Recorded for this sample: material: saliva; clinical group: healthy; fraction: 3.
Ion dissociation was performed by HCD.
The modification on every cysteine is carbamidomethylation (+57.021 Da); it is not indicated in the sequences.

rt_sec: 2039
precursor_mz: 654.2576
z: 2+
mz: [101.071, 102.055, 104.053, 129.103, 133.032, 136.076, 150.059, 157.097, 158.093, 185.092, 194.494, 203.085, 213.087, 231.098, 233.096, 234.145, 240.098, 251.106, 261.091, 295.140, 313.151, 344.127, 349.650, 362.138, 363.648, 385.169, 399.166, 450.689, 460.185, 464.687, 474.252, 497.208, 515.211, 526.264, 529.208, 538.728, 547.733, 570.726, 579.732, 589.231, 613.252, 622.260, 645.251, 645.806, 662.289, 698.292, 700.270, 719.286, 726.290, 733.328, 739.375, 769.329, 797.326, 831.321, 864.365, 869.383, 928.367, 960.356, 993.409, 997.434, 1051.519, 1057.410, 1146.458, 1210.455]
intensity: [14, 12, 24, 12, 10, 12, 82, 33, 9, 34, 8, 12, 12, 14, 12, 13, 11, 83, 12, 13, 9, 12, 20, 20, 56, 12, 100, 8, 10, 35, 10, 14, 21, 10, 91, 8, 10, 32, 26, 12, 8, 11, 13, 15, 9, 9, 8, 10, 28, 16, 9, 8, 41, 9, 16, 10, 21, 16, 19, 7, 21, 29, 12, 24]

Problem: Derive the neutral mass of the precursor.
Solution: (m/z − 1.00728) × 2 = 1306.501 Da.

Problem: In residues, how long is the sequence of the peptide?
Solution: 11 residues.

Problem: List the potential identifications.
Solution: {"PSQM(+15.99)EHAMETM": "almost certain, 99%"}

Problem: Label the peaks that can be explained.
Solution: 399.166 -> b7^2, 529.208 -> b9^2, 251.106 -> y2, 150.059 -> y1, 363.648 -> b6^2, 797.326 -> b7, 464.687 -> b8^2, 185.092 -> b2, 157.097 -> a2, 570.726 -> b10-H2O^2, 1057.410 -> b9, 726.290 -> b6, 579.732 -> b10^2, 104.053 -> imm. M, 1210.455 -> y10, 928.367 -> b8, 362.138 -> y3-H2O, 993.409 -> b9-CH4SO, 864.365 -> b8-CH4SO, 733.328 -> b7-CH4SO, 101.071 -> imm. Q, 231.098 -> int ET, 645.251 -> precursor-H2O^2, 295.140 -> b3-H2O, 1146.458 -> y10-CH4SO, 233.096 -> y2-H2O, 102.055 -> imm. E, 261.091 -> int ME, 203.085 -> int AM, 589.231 -> b5, 213.087 -> int ET-H2O, 622.260 -> precursor-CH4SO^2, 719.286 -> y6, 460.185 -> b4, 662.289 -> b6-CH4SO, 313.151 -> b3, 698.292 -> a6, 769.329 -> a7

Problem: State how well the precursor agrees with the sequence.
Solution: The calculated m/z is 654.2569, so the error is +1.1 ppm.

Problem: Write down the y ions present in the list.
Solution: y1, y2, y6 and y10.

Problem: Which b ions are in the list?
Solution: b2, b3, b4, b5, b6, b7, b8, b9 and b10.

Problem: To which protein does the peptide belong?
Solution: Protein S100-A10 (S100A10, P60903), residues 2 to 12.